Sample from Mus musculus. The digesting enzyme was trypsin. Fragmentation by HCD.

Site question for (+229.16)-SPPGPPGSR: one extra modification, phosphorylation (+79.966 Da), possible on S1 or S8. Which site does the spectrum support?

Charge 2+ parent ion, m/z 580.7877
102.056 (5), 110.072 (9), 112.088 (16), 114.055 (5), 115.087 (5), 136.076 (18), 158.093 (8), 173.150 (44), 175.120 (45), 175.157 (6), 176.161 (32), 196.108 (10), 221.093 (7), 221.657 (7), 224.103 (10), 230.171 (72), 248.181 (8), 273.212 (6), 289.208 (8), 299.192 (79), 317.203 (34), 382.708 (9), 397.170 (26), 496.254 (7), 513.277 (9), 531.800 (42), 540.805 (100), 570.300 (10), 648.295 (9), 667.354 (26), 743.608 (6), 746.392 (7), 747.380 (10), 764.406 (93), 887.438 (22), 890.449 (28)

S1 fits b1 at 397.170, y7 at 667.354 and y8 at 764.406; the alternative, S8, fails to. S1 carries the modification: (+229.16)-S(+79.97)PPGPPGSR.

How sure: firm
Fragment annotation:
  112.088 imm R-NH3
  158.093 y1-NH3
  175.120 y1
  230.171 intact tag
  382.708 y8++
  397.170 b1
  496.254 y5-NH3
  513.277 y5
  531.800 parent-H3PO4++
  570.300 y6
  648.295 b4
  667.354 y7
  746.392 y8-H2O
  747.380 y8-NH3
  764.406 y8